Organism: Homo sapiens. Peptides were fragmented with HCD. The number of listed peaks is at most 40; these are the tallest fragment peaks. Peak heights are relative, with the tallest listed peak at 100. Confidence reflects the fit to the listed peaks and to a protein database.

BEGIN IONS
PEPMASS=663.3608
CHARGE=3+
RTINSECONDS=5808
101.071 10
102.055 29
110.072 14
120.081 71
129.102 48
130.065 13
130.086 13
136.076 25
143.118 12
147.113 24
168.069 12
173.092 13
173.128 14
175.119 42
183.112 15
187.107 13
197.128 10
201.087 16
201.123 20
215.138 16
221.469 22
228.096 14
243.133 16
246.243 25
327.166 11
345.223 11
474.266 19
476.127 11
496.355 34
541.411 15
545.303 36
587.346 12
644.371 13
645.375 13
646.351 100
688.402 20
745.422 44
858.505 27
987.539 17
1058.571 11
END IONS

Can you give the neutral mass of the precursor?
That works out to 1987.061 Da: (m/z − 1.00728) × 3.

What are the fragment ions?
y6: 646.35
y7: 745.42
y1: 175.12
y5: 545.30
imm. E: 102.06
y8: 858.51
y4: 474.27
y9: 987.54
b3-H2O: 228.10
y3: 345.22
y10: 1058.57
b4-H2O: 327.17

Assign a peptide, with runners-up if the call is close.
ASSVLELTEAELVTAEAVR - probable

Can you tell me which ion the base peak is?
The ion observed at m/z 646.351 is y6. It represents the last 6 residues (TAEAVR), charge 1+.

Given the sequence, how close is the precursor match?
Since the calculated m/z is 663.3564, the error works out to +6.6 ppm.